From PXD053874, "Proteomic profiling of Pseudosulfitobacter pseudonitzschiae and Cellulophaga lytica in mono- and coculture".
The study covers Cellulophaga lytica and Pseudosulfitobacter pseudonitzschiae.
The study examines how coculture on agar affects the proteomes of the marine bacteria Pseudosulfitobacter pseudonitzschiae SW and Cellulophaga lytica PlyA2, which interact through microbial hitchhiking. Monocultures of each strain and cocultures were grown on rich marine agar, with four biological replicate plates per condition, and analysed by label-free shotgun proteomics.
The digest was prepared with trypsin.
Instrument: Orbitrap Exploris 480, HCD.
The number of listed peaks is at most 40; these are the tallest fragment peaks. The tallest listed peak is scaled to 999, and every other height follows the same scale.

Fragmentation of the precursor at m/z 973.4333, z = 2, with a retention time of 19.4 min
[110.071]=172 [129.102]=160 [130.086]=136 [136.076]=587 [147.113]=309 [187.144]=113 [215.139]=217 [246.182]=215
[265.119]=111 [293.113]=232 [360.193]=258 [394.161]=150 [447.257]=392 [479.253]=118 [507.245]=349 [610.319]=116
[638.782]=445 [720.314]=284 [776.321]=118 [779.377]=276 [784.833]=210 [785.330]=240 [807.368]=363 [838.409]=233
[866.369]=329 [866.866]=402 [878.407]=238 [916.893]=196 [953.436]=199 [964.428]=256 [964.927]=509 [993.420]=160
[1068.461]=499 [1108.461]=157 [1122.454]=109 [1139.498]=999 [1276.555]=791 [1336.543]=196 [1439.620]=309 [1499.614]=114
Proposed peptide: LTYEYHADDNNYSNVK
Assignment confidence: 99%
Molecular formula: C85H120N22O31
Theoretical neutral mass: 1944.8490 Da
Mass error: +1.6 ppm
Backbone bonds with an ion: 13 of 15
Measured neutral mass: 1944.852 Da
Stretches of unproven order: S13-N14
Peak annotations:
ion	m/z
H immonium	110.071
y(1)-H2O	129.102
y(1)-NH3	130.086
Y immonium	136.076
y(1)	147.113
a(2)	187.144
b(2)	215.139
y(2)	246.182
internal-TY	265.119
internal-YE	293.113
b(3)-H2O	360.193
internal-TYE	394.161
y(4)	447.257
a(4)	479.253
b(4)	507.245
y(5)	610.319
y(11)^2	638.782
y(12)^2	720.314
y(13)-NH3^2	776.321
a(6)	779.377
y(13)^2	784.833
y(13)^2 isotope	785.330
b(6)	807.368
y(7)	838.409
y(14)^2	866.369
y(14)^2 isotope	866.866
b(7)	878.407
y(15)^2	916.893
y(8)	953.436
precursor-H2O^2	964.428
precursor-NH3^2	964.927
y(9)	1068.461
b(9)	1108.461
y(10)	1139.498
y(11)	1276.555
b(11)	1336.543
y(12)	1439.620
b(12)	1499.614